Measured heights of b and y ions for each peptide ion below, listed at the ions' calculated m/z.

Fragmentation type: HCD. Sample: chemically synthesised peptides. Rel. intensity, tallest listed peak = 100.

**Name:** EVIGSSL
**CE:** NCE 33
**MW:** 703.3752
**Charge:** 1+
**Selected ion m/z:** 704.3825
m/e | Relative (%) | Ion
:--- | :--- | :---
219.134 | 41.0 | y(2)
229.118 | 100.0 | b(2)
306.166 | 10.0 | y(3)
342.202 | 10.0 | b(3)
363.187 | 17.0 | y(4)
399.224 | 16.0 | b(4)
476.271 | 46.0 | y(5)

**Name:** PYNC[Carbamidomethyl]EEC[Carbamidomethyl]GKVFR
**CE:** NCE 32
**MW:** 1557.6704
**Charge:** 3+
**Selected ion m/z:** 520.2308
m/e | Relative (%) | Ion
:--- | :--- | :---
175.119 | 19.0 | y(1)
261.123 | 23.0 | b(2)
275.179 | 1.0 | y(4) 2+
303.690 | 4.0 | y(5) 2+
322.187 | 32.0 | y(2)
375.166 | 12.0 | b(3)
383.705 | 20.0 | y(6) 2+
421.256 | 47.0 | y(3)
448.226 | 8.0 | y(7) 2+
512.748 | 8.0 | y(8) 2+
535.197 | 8.0 | b(4)
549.351 | 11.0 | y(4)
592.763 | 65.0 | y(9) 2+
606.372 | 43.0 | y(5)
649.784 | 100.0 | y(10) 2+
664.240 | 9.0 | b(5)
731.316 | 81.0 | y(11) 2+
766.403 | 39.0 | y(6)
793.282 | 6.0 | b(6)
895.445 | 32.0 | y(7)
1024.488 | 27.0 | y(8)
1184.519 | 14.0 | y(9)
1298.562 | 2.0 | y(10)

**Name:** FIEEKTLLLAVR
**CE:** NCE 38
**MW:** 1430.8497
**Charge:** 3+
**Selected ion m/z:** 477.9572
m/e | Relative (%) | Ion
:--- | :--- | :---
175.119 | 45.0 | y(1)
261.160 | 16.0 | b(2)
274.187 | 14.0 | y(2)
345.224 | 65.0 | y(3)
390.202 | 4.0 | b(3)
457.313 | 9.0 | y(8) 2+
458.309 | 100.0 | y(4)
519.245 | 3.0 | b(4)
571.393 | 76.0 | y(5)
586.356 | 2.0 | y(10) 2+
642.898 | 2.0 | y(11) 2+
647.340 | 2.0 | b(5)
684.477 | 56.0 | y(6)
748.388 | 7.0 | b(6)
785.524 | 81.0 | y(7)
861.472 | 2.0 | b(7)
913.619 | 15.0 | y(8)
1042.662 | 7.0 | y(9)
1171.704 | 2.0 | y(10)

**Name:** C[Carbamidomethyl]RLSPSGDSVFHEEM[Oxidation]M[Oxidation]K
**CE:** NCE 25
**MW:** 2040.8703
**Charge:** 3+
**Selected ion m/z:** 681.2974
m/e | Relative (%) | Ion
:--- | :--- | :---
147.113 | 29.0 | y(1)
294.148 | 9.0 | y(2)
418.667 | 44.0 | y(6) 2+
441.184 | 9.0 | y(3)
480.714 | 31.0 | b(9) 2+
492.202 | 60.0 | y(7) 2+
517.255 | 16.0 | b(4)
530.248 | 14.0 | b(10) 2+
541.736 | 12.0 | y(8) 2+
570.226 | 18.0 | y(4)
585.252 | 100.0 | y(9) 2+
672.312 | 58.0 | b(12) 2+
699.269 | 41.0 | y(5)
736.833 | 33.0 | b(13) 2+
801.354 | 27.0 | b(14) 2+
836.328 | 48.0 | y(6)
873.388 | 64.0 | b(8)
874.872 | 33.0 | b(15) 2+
948.390 | 9.0 | b(16) 2+
960.420 | 26.0 | b(9)
983.396 | 34.0 | y(7)
1059.489 | 61.0 | b(10)
1206.557 | 33.0 | b(11)